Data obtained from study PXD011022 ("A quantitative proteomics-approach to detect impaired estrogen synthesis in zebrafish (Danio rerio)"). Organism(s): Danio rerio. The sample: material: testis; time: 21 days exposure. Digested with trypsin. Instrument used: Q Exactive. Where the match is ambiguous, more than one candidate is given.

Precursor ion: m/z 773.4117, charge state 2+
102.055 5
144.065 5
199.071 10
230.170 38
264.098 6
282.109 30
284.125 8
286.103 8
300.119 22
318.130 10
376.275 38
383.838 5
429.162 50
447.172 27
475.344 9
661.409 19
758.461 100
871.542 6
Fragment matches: imm E = 102.055; b_1 = 144.065; whole tag = 230.170; PGE internal = 284.125; b_3-18 = 300.119; b_3 = 318.130; y_1 = 376.275; b_4-18 = 429.162; b_4 = 447.172; y_2 = 475.344; y_4 = 661.409; y_5 = 758.461; y_6 = 871.542
Interpretation: (+42.01)-TSSEVELPGEVK(+229.16) [almost certain]
Calculated monoisotopic mass: 1544.8137 Da
Precursor error: -3.1 ppm
Intensity explained: 85%
Bonds covered: 8 of 11
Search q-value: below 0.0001
Organism: Danio rerio
Neutral mass: 1544.809 Da
Stretches of unproven order: V5-E6, G9-E10